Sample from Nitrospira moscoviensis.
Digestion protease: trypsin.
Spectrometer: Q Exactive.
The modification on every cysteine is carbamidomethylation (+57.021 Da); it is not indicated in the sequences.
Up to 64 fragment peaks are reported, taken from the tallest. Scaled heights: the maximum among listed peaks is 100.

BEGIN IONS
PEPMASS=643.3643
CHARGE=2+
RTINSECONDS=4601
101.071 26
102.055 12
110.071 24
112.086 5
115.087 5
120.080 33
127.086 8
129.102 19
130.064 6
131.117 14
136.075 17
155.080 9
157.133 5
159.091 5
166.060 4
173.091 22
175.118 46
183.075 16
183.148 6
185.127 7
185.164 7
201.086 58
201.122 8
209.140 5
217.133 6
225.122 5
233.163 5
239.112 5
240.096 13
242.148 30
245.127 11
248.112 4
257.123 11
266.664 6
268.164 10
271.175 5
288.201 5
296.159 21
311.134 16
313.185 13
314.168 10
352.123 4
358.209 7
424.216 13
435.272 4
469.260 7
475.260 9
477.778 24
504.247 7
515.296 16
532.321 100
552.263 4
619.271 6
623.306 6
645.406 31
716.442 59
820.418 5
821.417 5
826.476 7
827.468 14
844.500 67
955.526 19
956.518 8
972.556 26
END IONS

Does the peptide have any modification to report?
None to report.

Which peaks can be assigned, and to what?
y1 175.118; y2 288.201; y3 435.272; y4 532.321; y5 645.406; y6 716.442; y7 844.500; y8 972.556; b2 201.086; b3 314.168; y2-NH3 271.175; y4-NH3 515.296; y7-NH3 827.468; y8-NH3 955.526; b2-H2O 183.075; b3-H2O 296.159; b4-H2O 424.216; b6-H2O 623.306; a1 102.055; a2 173.091; int(AL-CO) 157.133; int(AL) 185.127; int(PF-CO) 217.133; int(LQ) 242.148; int(PF) 245.127; int(QQ) 257.123; int(ALQ) 313.185; int(LPF) 358.209; imm(Q) 101.071; imm(R-NH3) 112.086; imm(F) 120.080

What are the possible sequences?
1. EALQQALPFLR - almost certain, 99%

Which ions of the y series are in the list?
y1, y2, y3, y4, y5, y6, y7 and y8.